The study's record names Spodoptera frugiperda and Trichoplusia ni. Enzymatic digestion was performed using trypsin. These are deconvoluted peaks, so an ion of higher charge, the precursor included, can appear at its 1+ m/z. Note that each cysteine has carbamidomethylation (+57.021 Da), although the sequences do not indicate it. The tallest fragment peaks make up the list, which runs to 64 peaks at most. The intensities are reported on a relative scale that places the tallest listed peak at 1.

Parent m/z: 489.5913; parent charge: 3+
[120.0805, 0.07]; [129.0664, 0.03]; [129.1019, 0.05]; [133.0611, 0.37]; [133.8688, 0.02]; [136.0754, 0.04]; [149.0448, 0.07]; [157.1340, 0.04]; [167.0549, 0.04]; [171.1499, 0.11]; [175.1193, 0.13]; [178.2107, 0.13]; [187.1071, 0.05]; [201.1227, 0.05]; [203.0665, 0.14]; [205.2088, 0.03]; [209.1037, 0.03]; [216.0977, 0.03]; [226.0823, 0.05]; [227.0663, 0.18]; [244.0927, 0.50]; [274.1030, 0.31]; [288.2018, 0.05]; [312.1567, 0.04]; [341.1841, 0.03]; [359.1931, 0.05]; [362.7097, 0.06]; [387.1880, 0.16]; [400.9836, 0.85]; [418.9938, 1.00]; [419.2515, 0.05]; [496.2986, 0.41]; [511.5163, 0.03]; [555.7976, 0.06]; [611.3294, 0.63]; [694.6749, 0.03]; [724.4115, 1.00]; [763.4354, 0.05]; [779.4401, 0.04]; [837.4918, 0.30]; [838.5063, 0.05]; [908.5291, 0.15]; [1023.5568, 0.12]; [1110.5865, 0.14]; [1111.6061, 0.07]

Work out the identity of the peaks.
175.1193: y1, 201.1227: int. IS, 203.0665: int. SD, 209.1037: int. AH, 216.0977: a2, 226.0823: b2-H2O, 227.0663: b2-NH3, 244.0927: b2, 274.1030: int. SDA, 288.2018: y2, 362.7097: y6(2+), 387.1880: int. ISDA, 419.2515: y7(2+), 496.2986: y4, 555.7976: y10(2+), 611.3294: y5, 724.4115: y6, 837.4918: y7, 908.5291: y8, 1023.5568: y9, 1110.5865: y10

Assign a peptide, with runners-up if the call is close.
DQISDAILDAHLR (99%)